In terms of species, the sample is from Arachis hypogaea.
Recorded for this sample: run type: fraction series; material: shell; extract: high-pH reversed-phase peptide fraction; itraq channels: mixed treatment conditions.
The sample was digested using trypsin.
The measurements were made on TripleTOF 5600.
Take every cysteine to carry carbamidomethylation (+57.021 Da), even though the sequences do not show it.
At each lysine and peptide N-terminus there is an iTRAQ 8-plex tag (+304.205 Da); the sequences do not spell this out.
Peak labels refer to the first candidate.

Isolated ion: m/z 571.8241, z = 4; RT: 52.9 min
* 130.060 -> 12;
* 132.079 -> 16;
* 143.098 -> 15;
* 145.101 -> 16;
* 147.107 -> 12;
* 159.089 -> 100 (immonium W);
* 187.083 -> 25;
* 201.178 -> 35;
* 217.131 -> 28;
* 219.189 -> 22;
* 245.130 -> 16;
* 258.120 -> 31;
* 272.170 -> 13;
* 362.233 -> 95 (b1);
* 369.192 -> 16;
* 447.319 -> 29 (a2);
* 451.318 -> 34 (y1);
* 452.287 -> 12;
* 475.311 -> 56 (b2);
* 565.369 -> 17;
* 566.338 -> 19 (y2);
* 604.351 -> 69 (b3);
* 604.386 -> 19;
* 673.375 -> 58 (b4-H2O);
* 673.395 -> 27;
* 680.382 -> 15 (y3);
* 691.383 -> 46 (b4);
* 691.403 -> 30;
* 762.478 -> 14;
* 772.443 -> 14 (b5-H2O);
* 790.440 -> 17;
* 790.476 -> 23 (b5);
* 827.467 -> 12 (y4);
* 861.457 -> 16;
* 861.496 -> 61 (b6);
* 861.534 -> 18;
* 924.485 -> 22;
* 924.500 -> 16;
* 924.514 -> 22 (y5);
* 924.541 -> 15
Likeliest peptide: GLESVAWLSLPFNDK, 99%
Modified residues: only the fixed ones
Molecular formula: C92[13C]14H166N24[15N]2O29
Precursor mass error: -2.3 ppm
Explained intensity: 58%
Neutral mass: 2283.267 Da